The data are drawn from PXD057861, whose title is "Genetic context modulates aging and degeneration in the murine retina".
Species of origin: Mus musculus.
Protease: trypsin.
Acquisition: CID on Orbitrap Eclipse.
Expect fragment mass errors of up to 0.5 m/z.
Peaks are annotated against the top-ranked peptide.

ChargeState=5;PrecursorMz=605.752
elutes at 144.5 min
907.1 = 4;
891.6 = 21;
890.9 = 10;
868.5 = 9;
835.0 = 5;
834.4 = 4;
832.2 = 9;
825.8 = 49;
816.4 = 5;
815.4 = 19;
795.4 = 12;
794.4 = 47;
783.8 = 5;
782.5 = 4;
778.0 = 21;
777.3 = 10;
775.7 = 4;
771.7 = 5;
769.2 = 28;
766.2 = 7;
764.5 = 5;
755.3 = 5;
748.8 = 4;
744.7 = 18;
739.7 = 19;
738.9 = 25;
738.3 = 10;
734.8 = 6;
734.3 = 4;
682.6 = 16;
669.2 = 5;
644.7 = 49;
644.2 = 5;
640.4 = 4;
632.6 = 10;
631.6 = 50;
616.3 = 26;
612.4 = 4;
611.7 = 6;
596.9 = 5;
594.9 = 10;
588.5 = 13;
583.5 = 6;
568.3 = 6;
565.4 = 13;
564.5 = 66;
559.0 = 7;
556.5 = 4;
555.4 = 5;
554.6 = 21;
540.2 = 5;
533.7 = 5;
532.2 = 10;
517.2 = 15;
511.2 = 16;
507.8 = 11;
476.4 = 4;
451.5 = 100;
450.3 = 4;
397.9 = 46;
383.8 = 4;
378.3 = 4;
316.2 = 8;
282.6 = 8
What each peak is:
- y1, 451.5
- y2, 564.5
- b3, 631.6
- b4, 794.4
- b4^2+, 397.9
- b5, 891.6
- y2 13C, 565.4
- b4 13C, 795.4
- b2, 532.2
- b3 13C, 632.6
- y4, 764.5
Suggested sequence: (+304.21)-VQVYPPVGAM(+15.99)SVLTQLQESLLK(+304.21)
Reliability: probable, 95%
Modified residues: a TMTpro tag on the N-terminus, oxidation on M10 and a TMTpro tag on K22
Formula: C125[13C]14H232N28[15N]4O39S
Calculated monoisotopic mass: 3023.7226 Da
Explained intensity: 40%
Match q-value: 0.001
Observed mass: 3023.724 Da
Residues the ladder does not order: V1-Q2, P6-E18, S19-L20